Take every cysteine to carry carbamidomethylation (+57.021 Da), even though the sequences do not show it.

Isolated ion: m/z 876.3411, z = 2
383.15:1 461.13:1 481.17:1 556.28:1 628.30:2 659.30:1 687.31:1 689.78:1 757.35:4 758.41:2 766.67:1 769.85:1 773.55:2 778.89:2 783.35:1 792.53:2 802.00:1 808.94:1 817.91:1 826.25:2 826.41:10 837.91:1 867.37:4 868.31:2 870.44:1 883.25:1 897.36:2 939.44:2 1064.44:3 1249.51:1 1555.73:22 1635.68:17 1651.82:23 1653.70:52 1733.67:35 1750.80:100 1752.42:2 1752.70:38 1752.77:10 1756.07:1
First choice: ENRDIEIS[+79.9663]T[+79.9663]EEEK, 0.90
Calculated mass: 1750.6700 Da
Bond coverage: 3 of 12
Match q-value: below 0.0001
Precursor neutral mass: 1750.668 Da
Residues the ladder does not order: E1-I5, S8-K13
Ion assignments: 628.30 b5, 757.35 b6, 870.44 b7, 897.36 y7-98, 939.44 b8-98, 1249.51 b10-98, 689.78 b11-98^2+

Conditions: Sample: Homo sapiens. Conditions of this sample: strain: HEK293T; material: cell lysate; extract: TiO2 phosphopeptide enrichment; genotype: GFP only (control). Digestion: trypsin.